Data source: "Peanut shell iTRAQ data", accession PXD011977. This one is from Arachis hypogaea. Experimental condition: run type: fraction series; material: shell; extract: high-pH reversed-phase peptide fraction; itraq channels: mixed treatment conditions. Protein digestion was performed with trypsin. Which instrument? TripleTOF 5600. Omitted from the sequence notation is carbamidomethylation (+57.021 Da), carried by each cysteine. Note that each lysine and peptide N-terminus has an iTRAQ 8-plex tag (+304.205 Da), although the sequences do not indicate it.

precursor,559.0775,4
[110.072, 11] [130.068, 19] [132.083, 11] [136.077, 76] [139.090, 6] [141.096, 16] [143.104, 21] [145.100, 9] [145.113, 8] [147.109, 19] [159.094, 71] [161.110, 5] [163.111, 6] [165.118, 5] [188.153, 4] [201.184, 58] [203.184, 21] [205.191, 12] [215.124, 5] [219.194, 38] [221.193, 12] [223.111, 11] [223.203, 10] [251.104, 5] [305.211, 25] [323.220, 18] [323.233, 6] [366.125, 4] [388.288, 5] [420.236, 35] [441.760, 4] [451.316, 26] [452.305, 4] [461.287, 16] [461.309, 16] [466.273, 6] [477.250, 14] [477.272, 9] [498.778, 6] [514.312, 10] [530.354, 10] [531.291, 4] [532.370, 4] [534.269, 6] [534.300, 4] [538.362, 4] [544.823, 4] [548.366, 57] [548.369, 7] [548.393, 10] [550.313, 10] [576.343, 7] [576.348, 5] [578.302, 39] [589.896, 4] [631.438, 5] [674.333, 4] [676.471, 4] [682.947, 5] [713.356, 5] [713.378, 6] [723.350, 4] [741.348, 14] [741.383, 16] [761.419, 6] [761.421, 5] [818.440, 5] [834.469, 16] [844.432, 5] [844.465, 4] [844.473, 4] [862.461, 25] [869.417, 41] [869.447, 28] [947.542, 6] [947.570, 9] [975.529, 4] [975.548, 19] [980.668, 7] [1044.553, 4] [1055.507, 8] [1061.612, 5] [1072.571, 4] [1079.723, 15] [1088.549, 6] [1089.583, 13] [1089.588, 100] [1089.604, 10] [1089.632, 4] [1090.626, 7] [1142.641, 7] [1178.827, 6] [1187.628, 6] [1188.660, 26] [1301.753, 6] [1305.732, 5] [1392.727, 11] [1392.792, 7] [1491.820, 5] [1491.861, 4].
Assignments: 451.316 y(1) +K, 548.369 y(2) +P, 980.668 y(3) +K, 1079.723 y(4) +V, 1178.827 y(5) +V, 589.896 y(5)²⁺, 682.947 y(6)²⁺ +W, 420.236 b(1) +N[+0.9840], 578.302 b(3) +GT, 741.383 b(4) +Y, 869.417 b(5) +Q, 1055.507 b(6) +W, 723.350 b(4)-H2O, 834.469 b(9)-H2O²⁺, 550.313 a(3), 713.378 a(4), 631.438 int VVK, 136.077 Imm-Y, 159.094 Imm-W, 305.211 tag ion
Proposed peptide: N[+0.9840]GTYQWVVKPK (confidence 0.99)
PTMs: deamidation on N1
Molecular formula: C83[13C]21H165N24[15N]3O26
Monoisotopic mass: 2232.3035 Da
Precursor mass error: -10.1 ppm
Intensity explained: 31%
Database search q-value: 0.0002
Neutral mass: 2232.281 Da
Residues whose order the peaks leave open: G2-T3